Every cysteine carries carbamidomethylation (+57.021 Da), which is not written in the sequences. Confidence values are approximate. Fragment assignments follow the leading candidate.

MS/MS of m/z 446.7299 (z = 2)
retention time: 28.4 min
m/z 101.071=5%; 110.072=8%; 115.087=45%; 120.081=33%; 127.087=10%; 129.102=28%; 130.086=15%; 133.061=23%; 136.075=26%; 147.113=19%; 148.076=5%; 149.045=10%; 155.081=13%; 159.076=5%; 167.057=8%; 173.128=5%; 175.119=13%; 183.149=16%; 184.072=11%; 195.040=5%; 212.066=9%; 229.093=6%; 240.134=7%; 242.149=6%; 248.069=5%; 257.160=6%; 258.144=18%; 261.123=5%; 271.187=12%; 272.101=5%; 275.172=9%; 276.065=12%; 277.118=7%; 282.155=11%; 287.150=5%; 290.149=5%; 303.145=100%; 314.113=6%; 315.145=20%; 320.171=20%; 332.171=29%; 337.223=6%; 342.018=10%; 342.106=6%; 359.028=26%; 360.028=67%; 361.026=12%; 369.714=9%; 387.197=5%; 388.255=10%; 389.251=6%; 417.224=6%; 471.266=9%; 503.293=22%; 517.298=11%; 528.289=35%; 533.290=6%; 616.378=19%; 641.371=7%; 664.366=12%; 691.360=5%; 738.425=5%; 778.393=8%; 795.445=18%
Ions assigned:
imm(F): 120.081
y1-H2O: 129.102
y1: 147.113
y2-NH3: 258.144
y1-NH3: 130.086
y5: 664.366
y4: 517.298
y3: 388.255
y2: 275.172
b2-NH3: 212.066
y2-H2O: 257.160
b2: 229.093
imm(Q): 101.071
Likeliest peptide: NNFEIQK [99%]
Elemental formula: C39H61N11O13 | Calculated monoisotopic mass: 891.4450 Da | Protein: 2'-5'-oligoadenylate synthase 2 (OAS2, P29728) | Residues: 116-122 | Observed mass: 891.445 Da | Order not shown by the fragments: none

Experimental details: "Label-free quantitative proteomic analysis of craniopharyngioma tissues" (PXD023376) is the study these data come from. The sample analysed here came from Homo sapiens. Experimental condition: material: tumor tissue; clinical group: papillary craniopharyngioma. The peptides result from digestion with trypsin. These are HCD spectra acquired on Q Exactive Plus.